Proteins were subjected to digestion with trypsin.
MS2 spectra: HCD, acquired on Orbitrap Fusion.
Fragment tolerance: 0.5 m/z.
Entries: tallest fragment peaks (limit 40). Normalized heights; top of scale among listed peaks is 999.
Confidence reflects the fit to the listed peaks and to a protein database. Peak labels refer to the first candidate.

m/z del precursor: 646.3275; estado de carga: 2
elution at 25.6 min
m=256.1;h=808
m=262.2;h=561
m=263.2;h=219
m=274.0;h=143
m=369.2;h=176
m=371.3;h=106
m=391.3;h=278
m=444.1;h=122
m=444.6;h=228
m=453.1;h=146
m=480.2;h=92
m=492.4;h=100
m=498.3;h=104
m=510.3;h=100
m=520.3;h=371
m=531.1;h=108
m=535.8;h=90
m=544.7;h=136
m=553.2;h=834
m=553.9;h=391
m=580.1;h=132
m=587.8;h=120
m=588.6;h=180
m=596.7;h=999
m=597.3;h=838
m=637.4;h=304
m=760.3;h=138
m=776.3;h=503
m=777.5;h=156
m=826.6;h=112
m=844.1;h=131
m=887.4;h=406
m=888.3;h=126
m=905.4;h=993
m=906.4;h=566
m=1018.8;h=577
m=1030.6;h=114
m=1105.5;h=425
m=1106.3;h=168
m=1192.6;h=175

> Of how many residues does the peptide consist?
Length: 11 residues.

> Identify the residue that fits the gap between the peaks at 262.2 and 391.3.
The peaks are 129.1 apart, matching glutamate (E) with residue mass 129.0.

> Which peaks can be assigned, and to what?
262.2 (y2+ +SR); 391.3 (y3+ +E); 520.3 (y4+ +E); 776.3 (y6+ +QK); 905.4 (y7+ +E); 1105.5 (y9+ +SI); 553.2 (y9++); 1192.6 (y10+ +S); 596.7 (y10++); 274.0 (b3+ +VSS); 1030.6 (b9+); 587.8 (y10-H2O++); 256.1 (b3-H2O+); 369.2 (b4-H2O+); 498.3 (b5-H2O+); 637.4 (precursor-H2O++); 777.5 (y6+ iso1); 906.4 (y7+ iso1)

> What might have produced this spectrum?
1) VSSIEQKEESR - 99%

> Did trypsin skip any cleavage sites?
The enzyme failed to cut after K7, giving a count of 1.

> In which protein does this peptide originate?
14-3-3-like protein G-BOX factor 14 lambda (GRF6, P48349), residues 69 to 79 (shared; other genes: 2).